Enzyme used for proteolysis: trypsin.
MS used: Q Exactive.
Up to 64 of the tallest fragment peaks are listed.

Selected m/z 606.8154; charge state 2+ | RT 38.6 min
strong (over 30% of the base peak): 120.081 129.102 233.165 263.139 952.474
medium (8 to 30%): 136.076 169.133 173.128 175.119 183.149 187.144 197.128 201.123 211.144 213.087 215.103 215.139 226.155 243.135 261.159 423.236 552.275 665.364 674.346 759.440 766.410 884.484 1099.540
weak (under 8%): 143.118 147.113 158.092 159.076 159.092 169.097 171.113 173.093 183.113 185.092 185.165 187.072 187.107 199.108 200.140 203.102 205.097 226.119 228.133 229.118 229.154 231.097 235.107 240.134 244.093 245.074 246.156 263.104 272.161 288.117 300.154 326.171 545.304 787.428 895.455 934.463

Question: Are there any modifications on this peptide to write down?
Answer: Modifications to report: none.

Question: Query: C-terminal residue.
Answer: R, arginine.

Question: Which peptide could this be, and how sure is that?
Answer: LFGETIETFR
Confidence: almost certain
Competing matches: none close

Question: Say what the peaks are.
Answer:
120.08,immonium F
158.09,y1-17
175.12,y1
233.17,a2
261.16,b2
288.12,int GET
423.24,y3
552.28,y4
665.36,y5
766.41,y6
895.46,y7
934.46,y8-18
952.47,y8
1099.54,y9

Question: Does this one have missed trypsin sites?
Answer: Count: 0.